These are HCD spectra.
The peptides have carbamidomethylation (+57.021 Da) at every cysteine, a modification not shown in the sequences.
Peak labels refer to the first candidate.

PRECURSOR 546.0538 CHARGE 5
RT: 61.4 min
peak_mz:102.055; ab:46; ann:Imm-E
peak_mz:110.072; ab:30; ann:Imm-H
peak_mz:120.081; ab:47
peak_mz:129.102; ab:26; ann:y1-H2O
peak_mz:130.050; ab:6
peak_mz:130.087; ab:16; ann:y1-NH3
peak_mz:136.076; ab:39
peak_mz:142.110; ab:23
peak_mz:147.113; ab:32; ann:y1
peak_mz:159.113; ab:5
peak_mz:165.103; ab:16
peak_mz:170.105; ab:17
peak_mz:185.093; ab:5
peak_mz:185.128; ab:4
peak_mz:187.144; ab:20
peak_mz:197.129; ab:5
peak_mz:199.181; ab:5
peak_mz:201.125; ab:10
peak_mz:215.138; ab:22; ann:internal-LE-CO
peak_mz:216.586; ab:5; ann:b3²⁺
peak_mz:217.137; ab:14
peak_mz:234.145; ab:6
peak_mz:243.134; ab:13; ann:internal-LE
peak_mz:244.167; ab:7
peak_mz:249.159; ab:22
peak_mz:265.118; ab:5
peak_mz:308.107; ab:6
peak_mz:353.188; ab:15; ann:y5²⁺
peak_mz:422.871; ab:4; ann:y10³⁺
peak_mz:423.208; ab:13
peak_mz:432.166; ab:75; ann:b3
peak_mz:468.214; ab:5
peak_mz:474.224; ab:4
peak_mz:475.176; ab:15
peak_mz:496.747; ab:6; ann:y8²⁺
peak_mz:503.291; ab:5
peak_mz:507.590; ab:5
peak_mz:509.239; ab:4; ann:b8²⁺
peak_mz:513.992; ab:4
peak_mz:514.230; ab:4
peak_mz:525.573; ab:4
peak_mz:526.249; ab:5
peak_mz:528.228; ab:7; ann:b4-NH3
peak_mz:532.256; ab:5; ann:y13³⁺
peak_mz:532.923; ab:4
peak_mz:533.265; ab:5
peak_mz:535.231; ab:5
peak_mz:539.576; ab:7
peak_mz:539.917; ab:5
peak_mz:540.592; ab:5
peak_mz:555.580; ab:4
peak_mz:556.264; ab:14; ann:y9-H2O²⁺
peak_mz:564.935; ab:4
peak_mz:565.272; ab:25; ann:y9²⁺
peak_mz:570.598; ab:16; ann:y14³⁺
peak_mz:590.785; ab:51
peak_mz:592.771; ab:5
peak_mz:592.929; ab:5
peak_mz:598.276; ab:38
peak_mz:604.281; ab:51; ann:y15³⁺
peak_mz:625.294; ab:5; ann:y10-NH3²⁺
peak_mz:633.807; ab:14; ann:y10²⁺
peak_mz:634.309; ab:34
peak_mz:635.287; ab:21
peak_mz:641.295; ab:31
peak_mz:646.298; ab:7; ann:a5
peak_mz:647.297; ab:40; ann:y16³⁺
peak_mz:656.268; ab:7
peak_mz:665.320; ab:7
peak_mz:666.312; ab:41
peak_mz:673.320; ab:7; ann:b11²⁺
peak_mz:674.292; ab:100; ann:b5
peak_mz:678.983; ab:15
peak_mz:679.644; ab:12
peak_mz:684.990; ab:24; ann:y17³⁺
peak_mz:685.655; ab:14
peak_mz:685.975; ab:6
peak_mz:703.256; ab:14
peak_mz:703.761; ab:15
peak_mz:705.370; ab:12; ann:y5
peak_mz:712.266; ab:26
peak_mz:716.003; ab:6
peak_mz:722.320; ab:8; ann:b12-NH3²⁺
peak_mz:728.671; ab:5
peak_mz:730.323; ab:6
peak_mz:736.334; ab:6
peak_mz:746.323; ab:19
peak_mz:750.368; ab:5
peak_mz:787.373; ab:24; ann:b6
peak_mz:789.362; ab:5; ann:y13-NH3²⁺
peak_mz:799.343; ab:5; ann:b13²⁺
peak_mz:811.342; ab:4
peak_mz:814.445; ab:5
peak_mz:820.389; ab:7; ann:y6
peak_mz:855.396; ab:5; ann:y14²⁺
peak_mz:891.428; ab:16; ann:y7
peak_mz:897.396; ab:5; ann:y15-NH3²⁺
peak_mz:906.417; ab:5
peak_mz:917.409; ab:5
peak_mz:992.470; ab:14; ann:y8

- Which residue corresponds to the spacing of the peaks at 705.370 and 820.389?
  The gap comes to 115.019. The residue that fits is aspartate (D), residue mass 115.027.

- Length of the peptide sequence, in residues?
  A total of 22 residues.

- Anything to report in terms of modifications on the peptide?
  Affirmative: deamidation on N9.

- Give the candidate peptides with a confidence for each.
  - RCDLELETN(+0.98)GRDHHTADLCREK [confident]

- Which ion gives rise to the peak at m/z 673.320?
  Ion: b11²⁺. m/z: 673.320. Corresponds to the first 11 residues (RCDLELETNGR), charge 2+.